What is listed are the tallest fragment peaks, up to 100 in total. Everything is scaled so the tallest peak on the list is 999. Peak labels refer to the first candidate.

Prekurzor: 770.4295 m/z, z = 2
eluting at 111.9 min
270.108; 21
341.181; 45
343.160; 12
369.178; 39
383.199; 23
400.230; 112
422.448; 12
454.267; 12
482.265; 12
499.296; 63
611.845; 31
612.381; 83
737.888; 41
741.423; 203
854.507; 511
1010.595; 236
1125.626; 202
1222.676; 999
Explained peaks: 400.230: y3, 499.296: y4, 612.381: y5, 741.423: y6, 854.507: y7, 1010.595: y9, 1125.626: y10, 1222.676: y11, 611.845: y11²⁺, 383.199: y3-NH3, 482.265: y4-NH3, 270.108: internal PDG, 369.178: internal PDGV
Best candidate: FGIPDGVLELVPQR [very strong]
Formula: C71H114N18O20
Explained intensity: 95%
Cleavages seen: 8 of 13
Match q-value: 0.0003
Neutral mass: 1538.844 Da
Residues whose order the peaks leave open: F1-I3, G6-V7, P12-R14

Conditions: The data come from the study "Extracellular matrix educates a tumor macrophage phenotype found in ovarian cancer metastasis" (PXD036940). Biological source: Homo sapiens. Sample conditions: clinical group: ovarian cancer metastasis; extract: ECM enrichment, urea solubilization, trypsin digest. Digestion: trypsin. MS/MS acquired on Q Exactive.